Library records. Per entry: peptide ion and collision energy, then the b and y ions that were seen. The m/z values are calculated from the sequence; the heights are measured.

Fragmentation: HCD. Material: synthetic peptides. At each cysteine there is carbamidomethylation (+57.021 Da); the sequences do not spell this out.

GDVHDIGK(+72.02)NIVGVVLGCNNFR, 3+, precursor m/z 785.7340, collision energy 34
175.119 999 y1
205.095 114 b4^2
322.187 97 y2
504.741 221 b9^2
524.210 161 b5
561.283 148 b10^2
637.294 194 b6
639.328 109 b12^2
767.325 248 y6
894.432 181 b8
1008.474 436 b9
1121.559 154 b10

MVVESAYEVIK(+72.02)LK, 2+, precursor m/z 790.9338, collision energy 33
147.113 384 y1
231.116 999 b2
260.197 264 y2
330.185 270 b3
459.227 75 b4
460.313 429 y3
573.397 212 y4
617.296 141 b6
672.465 167 y5
801.508 83 y6
964.571 177 y7
1035.609 92 y8
1122.641 213 y9
1251.683 172 y10

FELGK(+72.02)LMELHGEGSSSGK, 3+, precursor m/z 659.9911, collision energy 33
147.113 115 y1
204.134 141 y2
277.118 999 b2
291.166 95 y3
378.198 47 y4
390.202 57 b3
423.191 183 y9^2
447.224 34 b4
465.230 32 y5
479.733 91 y10^2
522.252 196 y6
544.254 42 y11^2
609.775 278 y12^2
651.294 94 y7
666.317 365 y13^2
708.316 632 y8
794.885 567 y15^2
845.375 578 y9
851.427 423 y16^2
915.949 49 y17^2
916.430 41 b17^2
958.459 272 y10
1087.501 290 y11
1218.542 352 y12
1331.626 235 y13

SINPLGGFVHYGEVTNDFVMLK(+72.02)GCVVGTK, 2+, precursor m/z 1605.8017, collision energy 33
147.113 198 y1
201.123 254 b2
305.182 999 y3
315.166 401 b3
404.250 994 y4
503.319 304 y5
786.414 267 b8
1022.542 652 b10
1185.605 384 b11
1371.669 277 b13
1400.196 277 y25^2
1470.738 423 b14

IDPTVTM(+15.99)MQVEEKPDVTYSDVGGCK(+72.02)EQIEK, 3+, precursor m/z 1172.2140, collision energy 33
147.113 917 y1
229.118 800 b2
389.239 596 y3
846.457 615 y6
1120.530 999 y9

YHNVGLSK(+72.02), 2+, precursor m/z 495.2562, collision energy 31
110.071 500 imm(H)
219.134 27 y1
286.135 2 b5^2
301.130 999 b2
306.166 126 y2
386.193 56 b7^2
413.725 852 y7^2
415.172 170 b3
419.250 29 y3
476.271 186 y4
514.241 49 b4
571.262 62 b5
575.340 120 y5
684.346 83 b6
689.383 645 y6
771.378 186 b7
826.442 66 y7

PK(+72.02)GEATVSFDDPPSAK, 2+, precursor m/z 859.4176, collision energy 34
147.113 35 y1
218.150 36 y2
298.176 195 b2
305.182 28 y3
355.198 90 b3
402.235 155 y4
484.240 145 b4
499.287 999 y5
555.277 57 b5
614.314 40 y6
656.325 29 b6
729.341 17 y7
755.393 34 b7
842.425 138 b8
963.442 51 y9
1163.558 30 y11
1219.548 74 b11
1234.595 35 y12
1420.659 68 y14

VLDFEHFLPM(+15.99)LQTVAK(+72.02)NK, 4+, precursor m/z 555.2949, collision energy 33
147.113 195 y1
213.160 408 b2
261.156 387 y2
328.187 65 b3
461.272 175 y3
493.274 131 y12^3
532.309 552 y4
631.377 288 y5
732.425 999 y6
860.484 161 y7
973.568 139 y8

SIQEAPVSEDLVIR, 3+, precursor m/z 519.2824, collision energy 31
175.119 739 y1
201.123 466 b2
288.203 557 y2
329.182 187 b3
387.271 712 y3
458.225 399 b4
500.355 664 y4
514.293 283 y9^2
529.262 664 b5
615.382 906 y5
725.383 121 b7
744.425 381 y6
831.457 999 y7
930.525 164 y8
1027.578 181 y9
1098.615 80 y10
1227.658 12 y11

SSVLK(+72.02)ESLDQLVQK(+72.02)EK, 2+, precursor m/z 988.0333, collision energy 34
147.113 999 y1
274.140 696 b3
476.271 771 y3
604.330 745 y4
703.398 725 y5
816.483 390 y6
944.541 424 y7
1059.568 681 y8
1259.684 719 y10
1388.727 608 y11

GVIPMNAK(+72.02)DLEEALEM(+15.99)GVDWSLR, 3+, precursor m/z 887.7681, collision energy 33
157.097 325 b2
175.119 999 y1
270.181 535 b3
288.203 522 y2
375.235 240 y3
561.314 890 y4
676.341 650 y5
775.410 330 y6
832.431 832 y7
883.471 235 b8
979.467 421 y8
1108.509 390 y9
1221.593 267 y10
1240.624 220 b11